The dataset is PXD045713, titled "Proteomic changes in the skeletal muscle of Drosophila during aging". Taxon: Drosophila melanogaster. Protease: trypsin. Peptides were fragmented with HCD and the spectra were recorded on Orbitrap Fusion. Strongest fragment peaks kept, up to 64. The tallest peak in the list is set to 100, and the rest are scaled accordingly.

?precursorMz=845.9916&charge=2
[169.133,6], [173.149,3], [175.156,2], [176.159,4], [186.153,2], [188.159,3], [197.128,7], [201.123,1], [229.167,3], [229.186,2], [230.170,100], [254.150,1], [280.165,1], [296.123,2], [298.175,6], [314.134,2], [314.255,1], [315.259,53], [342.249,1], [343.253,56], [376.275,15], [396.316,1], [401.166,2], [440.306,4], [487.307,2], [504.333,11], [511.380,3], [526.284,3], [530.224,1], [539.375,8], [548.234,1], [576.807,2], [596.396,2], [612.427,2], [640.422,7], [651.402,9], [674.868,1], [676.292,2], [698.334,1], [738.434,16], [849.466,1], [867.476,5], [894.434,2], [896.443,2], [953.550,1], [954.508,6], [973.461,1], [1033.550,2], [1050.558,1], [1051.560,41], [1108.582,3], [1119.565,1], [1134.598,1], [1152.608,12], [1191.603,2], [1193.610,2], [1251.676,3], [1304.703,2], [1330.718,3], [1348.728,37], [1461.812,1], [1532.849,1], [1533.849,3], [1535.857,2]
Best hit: [+229.1629]-IPVTPSESFQK[+229.1629]
Confidence: 99%
Close rivals: -
Modified residues: a TMT 6/10/11-plex tag on the N-terminus and a TMT 6/10/11-plex tag on K11; Theoretical neutral mass: 1689.9707 Da; Error: -1.2 ppm; Share of listed intensity explained: 90%; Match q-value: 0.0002; Source protein: Glutamate dehydrogenase, mitochondrial (Gdh, P54385); Organism: Drosophila melanogaster; Order not fixed by the main ion series: none
Peak labels:
[169.133,6] internal PV-CO, [173.149,3] ?, [175.156,2] ?, [176.159,4] ?, [186.153,2] ?, [188.159,3] ?, [197.128,7] internal PV, [201.123,1] internal VT, [229.167,3] ?, [229.186,2] ?, [230.170,100] cleaved tag, [254.150,1] ?, [280.165,1] internal PVT-H2O, [296.123,2] internal PSE-H2O, [298.175,6] internal PVT, [314.134,2] internal PSE, [314.255,1] ?, [315.259,53] a1, [342.249,1] ?, [343.253,56] b1, [376.275,15] y1, [396.316,1] ?, [401.166,2] internal PSES, [440.306,4] b2, [487.307,2] y2-NH3, [504.333,11] y2, [511.380,3] a3, [526.284,3] y7++, [530.224,1] ?, [539.375,8] b3, [548.234,1] internal PSESF, [576.807,2] y8++, [596.396,2] ?, [612.427,2] a4, [640.422,7] b4, [651.402,9] y3, [674.868,1] y10++, [676.292,2] internal PSESFQ, [698.334,1] ?, [738.434,16] y4, [849.466,1] y5-H2O, [867.476,5] y5, [894.434,2] ?, [896.443,2] ?, [953.550,1] b7, [954.508,6] y6, [973.461,1] ?, [1033.550,2] y7-H2O, [1050.558,1] ?, [1051.560,41] y7, [1108.582,3] ?, [1119.565,1] ?, [1134.598,1] y8-H2O, [1152.608,12] y8, [1191.603,2] ?, [1193.610,2] ?, [1251.676,3] y9, [1304.703,2] ?, [1330.718,3] y10-H2O, [1348.728,37] y10, [1461.812,1] ?, [1532.849,1] ?, [1533.849,3] ?, [1535.857,2] ?